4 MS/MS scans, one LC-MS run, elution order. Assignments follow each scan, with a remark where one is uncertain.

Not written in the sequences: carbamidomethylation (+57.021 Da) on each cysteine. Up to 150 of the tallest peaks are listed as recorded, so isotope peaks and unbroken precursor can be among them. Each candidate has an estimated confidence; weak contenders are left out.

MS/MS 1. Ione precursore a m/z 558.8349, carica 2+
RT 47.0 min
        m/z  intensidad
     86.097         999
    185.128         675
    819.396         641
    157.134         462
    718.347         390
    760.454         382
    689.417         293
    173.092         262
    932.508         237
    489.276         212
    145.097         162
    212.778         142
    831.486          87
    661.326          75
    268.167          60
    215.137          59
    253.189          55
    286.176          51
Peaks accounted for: 86.097 -> Imm-L/I | 185.128 -> b2 | 157.134 -> a2 | 760.454 -> y8 | 689.417 -> y7 | 173.092 -> AT internal | 145.097 -> AT-CO internal | 831.486 -> y9 | 268.167 -> b3-H2O | 215.137 -> LT internal | 286.176 -> b3
Best candidate: LATAAGALTVTK
Estimated confidence: 0.90
Likely also present: ALITGGDSGIGR/2 at m/z 558.80, with 489.276 -> y5 | 661.326 -> y7 | 718.347 -> y8 | 819.396 -> y9

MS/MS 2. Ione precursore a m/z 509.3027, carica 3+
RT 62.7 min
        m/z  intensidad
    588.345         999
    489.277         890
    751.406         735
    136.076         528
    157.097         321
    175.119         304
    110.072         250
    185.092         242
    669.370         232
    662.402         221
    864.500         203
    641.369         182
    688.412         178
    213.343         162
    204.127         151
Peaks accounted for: 588.345 -> y6 | 489.277 -> y5 | 751.406 -> y7 | 136.076 -> Imm-Y | 157.097 -> a2 | 175.119 -> y1 | 110.072 -> Imm-H | 185.092 -> b2 | 662.402 -> b6 | 864.500 -> y8
Best candidate: SPIKVHLYVGSIGR
Estimated confidence: 0.90

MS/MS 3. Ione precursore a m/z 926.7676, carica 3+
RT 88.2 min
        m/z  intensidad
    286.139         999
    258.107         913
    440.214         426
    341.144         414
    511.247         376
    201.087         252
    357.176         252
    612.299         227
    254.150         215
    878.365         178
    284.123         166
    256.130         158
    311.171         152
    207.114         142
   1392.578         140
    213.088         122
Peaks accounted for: 286.139 -> b3 | 258.107 -> GEA internal | 440.214 -> b5-H2O | 511.247 -> b6-H2O | 201.087 -> EA internal | 357.176 -> b4 | 612.299 -> b7-H2O | 878.365 -> y8 | 1392.578 -> y12
Best candidate: VGEATATVLTNDLTHDYVHENSAYAS
Estimated confidence: 0.60

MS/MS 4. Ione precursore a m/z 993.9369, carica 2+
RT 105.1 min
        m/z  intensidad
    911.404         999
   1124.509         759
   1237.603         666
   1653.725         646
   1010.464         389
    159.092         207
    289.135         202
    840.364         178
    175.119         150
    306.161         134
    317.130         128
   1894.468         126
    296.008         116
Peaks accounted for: 911.404 -> y7 | 1124.509 -> y9 | 1237.603 -> y10 | 1653.725 -> y14 | 1010.464 -> y8 | 159.092 -> Imm-W | 840.364 -> y6 | 175.119 -> y1 | 306.161 -> a2
Best candidate: WFDDGELNVAYNCLDR
Estimated confidence: 0.90

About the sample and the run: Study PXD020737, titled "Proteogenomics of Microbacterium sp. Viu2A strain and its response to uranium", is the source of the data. The biological material was derived from Microbacterium sp. Sample conditions: strain: Viu2A. Digested with trypsin. The measurements were made on Q Exactive HF.